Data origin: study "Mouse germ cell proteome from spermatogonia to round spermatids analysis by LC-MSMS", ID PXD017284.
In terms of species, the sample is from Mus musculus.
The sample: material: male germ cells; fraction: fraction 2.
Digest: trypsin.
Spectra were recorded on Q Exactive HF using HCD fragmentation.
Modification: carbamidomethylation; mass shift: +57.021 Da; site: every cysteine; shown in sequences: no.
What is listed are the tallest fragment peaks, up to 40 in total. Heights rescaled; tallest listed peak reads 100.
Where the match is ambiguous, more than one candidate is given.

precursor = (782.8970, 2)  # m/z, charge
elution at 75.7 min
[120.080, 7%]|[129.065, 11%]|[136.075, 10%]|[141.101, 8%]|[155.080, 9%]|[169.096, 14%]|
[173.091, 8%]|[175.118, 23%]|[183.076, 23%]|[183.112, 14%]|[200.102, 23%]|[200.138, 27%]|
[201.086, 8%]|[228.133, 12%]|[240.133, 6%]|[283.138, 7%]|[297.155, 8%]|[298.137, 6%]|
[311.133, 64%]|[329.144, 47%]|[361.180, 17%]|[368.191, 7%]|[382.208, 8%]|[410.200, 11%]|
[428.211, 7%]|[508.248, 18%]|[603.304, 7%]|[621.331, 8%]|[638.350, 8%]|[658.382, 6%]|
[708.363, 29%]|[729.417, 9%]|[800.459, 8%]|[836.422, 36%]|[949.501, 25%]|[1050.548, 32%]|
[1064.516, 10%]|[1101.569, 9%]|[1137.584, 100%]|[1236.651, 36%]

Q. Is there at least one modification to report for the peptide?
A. No, nothing to report.

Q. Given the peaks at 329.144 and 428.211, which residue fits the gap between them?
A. A difference of 99.067 is observed; it matches valine (V), residue mass 99.068.

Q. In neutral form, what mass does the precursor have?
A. Neutral mass = 2 × (m/z − 1.00728) = 1563.779 Da.

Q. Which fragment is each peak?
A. 1137.584 is y10 | 311.133 is b3-H2O | 329.144 is b3 | 1236.651 is y11 | 836.422 is y7 | 1050.548 is y9 | 708.363 is y6 | 200.138 is internal QV-CO | 949.501 is y8 | 175.118 is y1 | 200.102 is internal AQ | 183.076 is b2-H2O | 508.248 is y4 | 361.180 is y3 | 228.133 is internal QV | 410.200 is b4-H2O | 621.331 is y5 | 201.086 is b2 | 173.091 is a2 | 428.211 is b4 | 120.080 is Imm-F

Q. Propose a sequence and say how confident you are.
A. EAQVSTLQSLFGER, probability 0.99

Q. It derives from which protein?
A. Origin recognition complex subunit 5 (Orc5, Q9WUV0), residues 12 to 25.